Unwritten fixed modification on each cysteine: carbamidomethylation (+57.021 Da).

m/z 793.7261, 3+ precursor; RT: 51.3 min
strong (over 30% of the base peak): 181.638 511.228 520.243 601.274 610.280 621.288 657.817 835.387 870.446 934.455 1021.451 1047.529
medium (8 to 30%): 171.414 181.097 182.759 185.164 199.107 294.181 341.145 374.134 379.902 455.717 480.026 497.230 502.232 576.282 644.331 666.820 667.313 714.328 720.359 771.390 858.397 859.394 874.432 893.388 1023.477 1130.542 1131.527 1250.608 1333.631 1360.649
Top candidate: YPQGHYFQPTLLVDVTPEM[Oxidation]K [90%]
Modifications: oxidation on M19 | Molecular formula: C110H163N25O32S | Calculated monoisotopic mass: 2378.1617 Da | Precursor error: -2.2 ppm | Bond coverage: 9 of 19 | Source protein: Putative aldehyde dehydrogenase-like protein YHR039C (MSC7, P38694) | Position in protein: 470-489 | Taxon: Saccharomyces cerevisiae | Residues the ladder does not order: Y1-F7, P9-T10, P17-K20
Peaks accounted for:
- 181.10: int(PT-H2O)
- 199.11: int(PT)
- 502.23: y4-H2O
- 511.23: b8++
- 520.24: y4
- 601.27: b10-H2O++
- 610.28: b10++
- 621.29: y5
- 657.82: b11-H2O++
- 666.82: b11++
- 720.36: y6
- 771.39: y7-CH4SO
- 835.39: y7
- 893.39: b7
- 934.46: y8
- 1021.45: b8
- 1047.53: y9

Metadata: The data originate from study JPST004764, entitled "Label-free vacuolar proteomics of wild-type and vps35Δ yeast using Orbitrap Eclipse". organism=Saccharomyces cerevisiae. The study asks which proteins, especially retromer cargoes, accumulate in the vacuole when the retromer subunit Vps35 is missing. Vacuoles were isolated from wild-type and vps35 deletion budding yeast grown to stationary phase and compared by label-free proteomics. Conditions of this sample: strain: BY4741; material: isolated vacuoles; genotype: vps35 deletion; time: stationary phase. The enzyme used for digestion was trypsin. Which instrument and fragmentation? Orbitrap Eclipse and HCD.